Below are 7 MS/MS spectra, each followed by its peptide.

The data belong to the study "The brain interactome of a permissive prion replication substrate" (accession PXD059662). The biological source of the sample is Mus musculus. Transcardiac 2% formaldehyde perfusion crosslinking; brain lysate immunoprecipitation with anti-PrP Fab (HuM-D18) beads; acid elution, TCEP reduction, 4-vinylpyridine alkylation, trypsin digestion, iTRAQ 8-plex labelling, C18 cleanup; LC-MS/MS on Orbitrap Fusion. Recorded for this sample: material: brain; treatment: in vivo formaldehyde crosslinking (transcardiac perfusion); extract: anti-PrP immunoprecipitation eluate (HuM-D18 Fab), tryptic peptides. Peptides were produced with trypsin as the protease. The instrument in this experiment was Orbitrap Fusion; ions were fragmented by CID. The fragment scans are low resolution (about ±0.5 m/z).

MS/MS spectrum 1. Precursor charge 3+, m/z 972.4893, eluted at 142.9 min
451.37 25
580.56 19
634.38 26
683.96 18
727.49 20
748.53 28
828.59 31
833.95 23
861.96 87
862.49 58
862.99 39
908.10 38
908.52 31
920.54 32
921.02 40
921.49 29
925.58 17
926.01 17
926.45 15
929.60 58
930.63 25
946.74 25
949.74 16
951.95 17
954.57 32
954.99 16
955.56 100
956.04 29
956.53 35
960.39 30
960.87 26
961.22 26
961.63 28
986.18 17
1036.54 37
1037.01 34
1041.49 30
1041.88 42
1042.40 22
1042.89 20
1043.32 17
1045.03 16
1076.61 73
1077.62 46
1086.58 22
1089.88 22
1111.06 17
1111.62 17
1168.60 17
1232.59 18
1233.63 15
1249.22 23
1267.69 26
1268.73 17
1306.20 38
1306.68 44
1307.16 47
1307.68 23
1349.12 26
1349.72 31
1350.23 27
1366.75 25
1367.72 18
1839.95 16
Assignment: [iTRAQ8plex]-WGEAGAEYVVESTGVFTTM[Oxidation]EK[iTRAQ8plex] (prob. 99%)
Backbone bonds with an ion: 10 of 20
Peak assignments:
451.37,y1+
580.56,y2+
683.96,b10++
727.49,y3+
748.53,b4+ or b11++
828.59,y4+
861.96,b14-H2O++
920.54,b15++
929.60,y5+
930.63,y5+ iso1
956.04,y14++
1076.61,y6+
1077.62,y6+ iso1
1168.60,b8+ or b19++
1232.59,y8+
1233.63,y8+ iso1
1267.69,b9+
1268.73,b9+ iso1
1366.75,b10+
1367.72,b10+ iso1
1839.95,b15+

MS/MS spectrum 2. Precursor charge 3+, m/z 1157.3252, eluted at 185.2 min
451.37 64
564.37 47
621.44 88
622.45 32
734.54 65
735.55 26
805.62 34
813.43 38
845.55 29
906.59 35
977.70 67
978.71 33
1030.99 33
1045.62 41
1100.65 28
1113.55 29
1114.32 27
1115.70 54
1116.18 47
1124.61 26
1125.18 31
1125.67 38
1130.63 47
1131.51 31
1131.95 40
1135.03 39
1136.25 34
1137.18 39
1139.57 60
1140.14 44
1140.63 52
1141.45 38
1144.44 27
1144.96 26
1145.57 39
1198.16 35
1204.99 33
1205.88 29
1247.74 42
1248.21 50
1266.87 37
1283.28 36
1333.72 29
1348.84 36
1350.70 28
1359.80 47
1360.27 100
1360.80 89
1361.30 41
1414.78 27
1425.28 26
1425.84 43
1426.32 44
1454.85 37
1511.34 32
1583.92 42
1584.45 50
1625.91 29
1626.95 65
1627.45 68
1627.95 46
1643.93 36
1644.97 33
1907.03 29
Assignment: [iTRAQ8plex]-SGDAPITVQQLGTAYVSATTGAVATALGLK[iTRAQ8plex] (prob. 90%)
Backbone bonds with an ion: 11 of 29
Peak assignments:
451.37,y1+
564.37,b3+ or y2+
621.44,y3+
622.45,y3+ iso1
734.54,y4+
735.55,y4+ iso1
805.62,y5+
845.55,b6+
906.59,y6+
977.70,y7+
978.71,y7+ iso1
1045.62,b8+
1124.61,b20-H2O++
1359.80,b26-H2O++
1414.78,b11+
1425.28,b27++
1454.85,b12-NH3+
1511.34,y28++
1625.91,b14-H2O+
1643.93,b14+
1644.97,b14+ iso1

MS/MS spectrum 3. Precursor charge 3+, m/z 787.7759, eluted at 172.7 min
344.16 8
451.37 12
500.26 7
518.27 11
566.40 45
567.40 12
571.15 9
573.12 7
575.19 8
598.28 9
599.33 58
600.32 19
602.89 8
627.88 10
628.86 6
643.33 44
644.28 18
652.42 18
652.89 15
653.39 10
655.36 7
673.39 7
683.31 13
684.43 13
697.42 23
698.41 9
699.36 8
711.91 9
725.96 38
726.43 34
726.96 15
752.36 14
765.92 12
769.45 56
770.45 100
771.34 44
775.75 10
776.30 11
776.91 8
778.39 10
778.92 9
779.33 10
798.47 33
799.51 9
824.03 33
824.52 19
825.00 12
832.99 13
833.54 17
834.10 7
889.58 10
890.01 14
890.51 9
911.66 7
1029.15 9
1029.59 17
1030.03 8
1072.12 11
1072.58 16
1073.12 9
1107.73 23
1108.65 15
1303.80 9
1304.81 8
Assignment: [iTRAQ8plex]-WLLNEFPVFITMDK[iTRAQ8plex] (prob. 90%)
Backbone bonds with an ion: 9 of 13
Peak assignments:
451.37,y1+
566.40,y2+
567.40,y2+ iso1
602.89,b7++
627.88,y8++
643.33,b8-H2O++
652.42,b8++
697.42,y3+
698.41,y3+ iso1
725.96,b9++
765.92,y10++
798.47,y4+
799.51,y4+ iso1
824.03,b11-H2O++
832.99,b11++
889.58,b12-H2O++
911.66,y5+
1107.73,b6+
1108.65,b6+ iso1
1303.80,b8+
1304.81,b8+ iso1

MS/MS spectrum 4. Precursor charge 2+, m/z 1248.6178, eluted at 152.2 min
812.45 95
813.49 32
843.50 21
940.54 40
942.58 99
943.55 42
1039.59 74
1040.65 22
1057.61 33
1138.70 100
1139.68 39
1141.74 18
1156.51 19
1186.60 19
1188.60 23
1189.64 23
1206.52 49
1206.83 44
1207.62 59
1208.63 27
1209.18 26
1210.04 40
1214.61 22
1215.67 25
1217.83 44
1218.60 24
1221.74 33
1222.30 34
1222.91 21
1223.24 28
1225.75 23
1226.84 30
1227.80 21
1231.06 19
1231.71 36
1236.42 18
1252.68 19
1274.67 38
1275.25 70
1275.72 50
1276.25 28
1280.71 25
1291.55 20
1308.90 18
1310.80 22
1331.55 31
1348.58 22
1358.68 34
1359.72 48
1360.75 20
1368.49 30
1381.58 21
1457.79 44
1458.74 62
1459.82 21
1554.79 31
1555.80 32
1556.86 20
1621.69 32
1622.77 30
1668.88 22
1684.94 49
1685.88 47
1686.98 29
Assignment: [iTRAQ8plex]-AGYTDQVVIGMDVAASEFYR (prob. 90%)
Backbone bonds with an ion: 8 of 19
Peak assignments:
812.45,b5+
813.49,b5+ iso1
843.50,y7+
940.54,b6+
942.58,y8+
943.55,y8+ iso1
1039.59,b7+
1040.65,b7+ iso1
1057.61,y9+
1138.70,b8+
1139.68,b8+ iso1
1188.60,y10+
1308.90,b10+
1358.68,y12+
1457.79,y13+
1554.79,b12+
1555.80,b12+ iso1
1556.86,y14+
1684.94,y15+
1685.88,y15+ iso1

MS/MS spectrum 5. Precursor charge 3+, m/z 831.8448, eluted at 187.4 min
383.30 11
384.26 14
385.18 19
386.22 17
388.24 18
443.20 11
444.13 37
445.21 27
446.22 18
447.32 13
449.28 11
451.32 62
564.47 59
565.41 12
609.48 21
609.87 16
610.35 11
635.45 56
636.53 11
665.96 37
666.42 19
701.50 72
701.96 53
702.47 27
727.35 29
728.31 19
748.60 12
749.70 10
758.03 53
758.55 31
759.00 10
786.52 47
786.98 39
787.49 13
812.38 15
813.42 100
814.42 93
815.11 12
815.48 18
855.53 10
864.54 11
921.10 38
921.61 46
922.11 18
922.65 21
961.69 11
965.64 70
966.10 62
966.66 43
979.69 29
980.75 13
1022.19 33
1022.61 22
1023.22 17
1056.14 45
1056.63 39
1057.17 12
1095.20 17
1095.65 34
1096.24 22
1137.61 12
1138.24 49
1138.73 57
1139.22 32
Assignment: [iTRAQ8plex]-AAPILFASAALALGSSLALK[iTRAQ8plex] (prob. 90%)
Backbone bonds with an ion: 9 of 19
Peak assignments:
451.32,y1+
564.47,y2+
565.41,y2+ iso1
609.48,b10++
635.45,y3+
636.53,y3+ iso1
665.96,b11++
701.50,b12++
748.60,y4+
758.03,b13++
786.52,b14++
864.54,b16-H2O++
921.10,b17-H2O++
961.69,y7-H2O+
965.64,b18++
979.69,y7+
980.75,y7+ iso1
1022.19,b19++

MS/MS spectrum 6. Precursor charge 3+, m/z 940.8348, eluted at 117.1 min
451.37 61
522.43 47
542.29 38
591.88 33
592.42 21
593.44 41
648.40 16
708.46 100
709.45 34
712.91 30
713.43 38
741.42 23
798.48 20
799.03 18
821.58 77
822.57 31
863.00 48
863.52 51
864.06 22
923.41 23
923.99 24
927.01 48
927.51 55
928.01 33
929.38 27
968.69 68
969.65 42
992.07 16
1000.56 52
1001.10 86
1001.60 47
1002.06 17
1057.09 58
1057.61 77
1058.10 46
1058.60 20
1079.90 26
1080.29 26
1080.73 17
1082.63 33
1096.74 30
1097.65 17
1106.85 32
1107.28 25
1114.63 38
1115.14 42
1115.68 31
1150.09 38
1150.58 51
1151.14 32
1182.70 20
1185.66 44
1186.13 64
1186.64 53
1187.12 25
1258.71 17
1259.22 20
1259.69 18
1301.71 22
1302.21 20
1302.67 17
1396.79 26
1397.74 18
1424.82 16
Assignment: [iTRAQ8plex]-LGEHNIDVLEGNEQFINAAK[iTRAQ8plex] selected as M+1 (prob. 90%)
Backbone bonds with an ion: 12 of 19
Peak assignments:
451.37,y1+
522.43,y2+
542.29,b7++
591.88,b8++
593.44,y3+
648.40,b9++
712.91,b10++
741.42,b4+ or b11++
798.48,b12++
863.00,b13++
968.69,b6+
969.65,b6+ iso1
1000.56,b15++
1057.09,b16++
1182.70,b8+
1424.82,b10+

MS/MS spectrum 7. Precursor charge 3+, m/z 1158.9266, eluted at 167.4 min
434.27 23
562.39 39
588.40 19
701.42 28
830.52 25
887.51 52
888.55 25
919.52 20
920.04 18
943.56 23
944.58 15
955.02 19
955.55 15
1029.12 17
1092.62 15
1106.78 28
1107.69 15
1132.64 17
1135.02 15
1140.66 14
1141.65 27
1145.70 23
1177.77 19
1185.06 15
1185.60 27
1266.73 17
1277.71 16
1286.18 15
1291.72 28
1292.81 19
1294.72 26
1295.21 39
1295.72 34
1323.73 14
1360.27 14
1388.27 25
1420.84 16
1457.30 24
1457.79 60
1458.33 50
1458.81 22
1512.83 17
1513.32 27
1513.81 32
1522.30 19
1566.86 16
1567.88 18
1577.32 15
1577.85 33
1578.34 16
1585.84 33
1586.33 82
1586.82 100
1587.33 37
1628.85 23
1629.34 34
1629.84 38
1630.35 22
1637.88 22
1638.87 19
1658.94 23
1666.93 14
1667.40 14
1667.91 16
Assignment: [iTRAQ8plex]-EQPLDEEMK[iTRAQ8plex]EAFQNAYLELGGLGER (prob. 99%)
Backbone bonds with an ion: 14 of 24
Peak assignments:
434.27,b1+
562.39,b2+
588.40,y6+
701.42,y7+
830.52,y8+
887.51,b5+
888.55,b5+ iso1
919.52,b10++
943.56,y9+
944.58,y9+ iso1
955.02,b11++
1092.62,b13++
1106.78,y10+
1107.69,y10+ iso1
1140.66,b14-H2O++
1145.70,b7+
1177.77,y11+
1185.06,b15++
1266.73,b16++
1291.72,y12+
1292.81,y12+ iso1
1294.72,y20++
1457.30,y23++
1566.86,y14+
1567.88,y14+ iso1
1577.32,b23-H2O++
1586.33,b23++
1637.88,y15+
1638.87,y15+ iso1